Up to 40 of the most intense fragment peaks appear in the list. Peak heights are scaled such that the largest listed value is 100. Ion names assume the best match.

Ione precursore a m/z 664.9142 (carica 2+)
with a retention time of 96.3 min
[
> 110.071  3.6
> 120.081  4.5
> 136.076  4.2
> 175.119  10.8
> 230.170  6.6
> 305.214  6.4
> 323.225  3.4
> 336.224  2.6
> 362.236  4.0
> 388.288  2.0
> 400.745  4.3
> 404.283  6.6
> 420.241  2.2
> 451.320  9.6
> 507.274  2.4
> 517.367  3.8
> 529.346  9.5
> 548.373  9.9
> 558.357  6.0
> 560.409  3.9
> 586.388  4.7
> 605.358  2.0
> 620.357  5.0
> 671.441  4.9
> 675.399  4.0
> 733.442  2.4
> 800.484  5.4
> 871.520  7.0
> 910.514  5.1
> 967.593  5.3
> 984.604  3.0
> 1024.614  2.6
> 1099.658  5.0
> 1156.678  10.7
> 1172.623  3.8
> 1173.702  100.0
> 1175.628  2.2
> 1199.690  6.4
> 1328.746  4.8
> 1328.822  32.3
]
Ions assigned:
175.119,y1
529.346,y5
967.593,y9
362.236,b1
558.357,b3
671.441,b4
800.484,b5
871.520,b6
984.604,b7
1328.822,p
305.214,cleaved tag
Candidates, best first:
  [TMTpro]-GPVLEALVAR - secure, 99%
Chemical formula: C54[13C]7H106N14[15N]2O16; Error: -0.7 ppm; Explained intensity: 29%; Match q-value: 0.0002; Measured neutral mass: 1327.814 Da; Stretches of unproven order: P2-V3, V8-A9

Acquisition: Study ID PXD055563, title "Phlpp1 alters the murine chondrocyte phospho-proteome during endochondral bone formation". Organism: Mus musculus. Cell lysis in SDS/TEAB, S-trap trypsin digestion, TMTpro labelling, basic pH fractionation into 12 concatenated fractions; part analysed as total proteome, rest Fe-NTA phosphopeptide enriched; nanoLC C18 120 min gradient, Orbitrap Eclipse DDA. The sample: material: chondrocytes; extract: total protein (unenriched); fraction: 01. Peptides were produced with trypsin as the protease.